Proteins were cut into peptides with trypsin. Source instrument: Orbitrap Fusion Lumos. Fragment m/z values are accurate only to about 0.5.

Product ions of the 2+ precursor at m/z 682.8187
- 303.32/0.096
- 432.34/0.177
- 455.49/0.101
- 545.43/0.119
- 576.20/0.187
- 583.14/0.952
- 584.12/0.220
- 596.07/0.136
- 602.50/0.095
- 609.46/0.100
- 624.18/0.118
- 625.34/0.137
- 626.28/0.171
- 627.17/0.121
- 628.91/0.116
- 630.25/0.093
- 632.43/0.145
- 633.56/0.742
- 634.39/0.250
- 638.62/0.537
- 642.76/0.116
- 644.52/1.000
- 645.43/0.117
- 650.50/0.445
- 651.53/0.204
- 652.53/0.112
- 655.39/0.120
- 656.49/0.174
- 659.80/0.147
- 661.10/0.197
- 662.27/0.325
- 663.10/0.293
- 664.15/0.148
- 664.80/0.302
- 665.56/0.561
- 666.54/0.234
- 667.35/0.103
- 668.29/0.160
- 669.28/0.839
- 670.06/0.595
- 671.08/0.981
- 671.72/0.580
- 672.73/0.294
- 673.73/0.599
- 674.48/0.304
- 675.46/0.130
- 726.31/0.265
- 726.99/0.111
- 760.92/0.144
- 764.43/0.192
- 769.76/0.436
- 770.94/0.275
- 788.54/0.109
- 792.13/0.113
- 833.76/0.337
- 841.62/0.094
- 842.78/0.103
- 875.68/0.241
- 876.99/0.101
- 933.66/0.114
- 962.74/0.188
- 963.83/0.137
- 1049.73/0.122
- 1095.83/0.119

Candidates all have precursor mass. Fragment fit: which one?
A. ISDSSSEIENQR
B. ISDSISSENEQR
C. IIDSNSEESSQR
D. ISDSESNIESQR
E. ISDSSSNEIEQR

E

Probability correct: 0.99
Peak annotations: 583.14 -> y10++, 673.73 -> precursor-H2O++, 432.34 -> y3+, 626.28 -> y11++, 545.43 -> y4+, 788.54 -> y6+, 303.32 -> y2+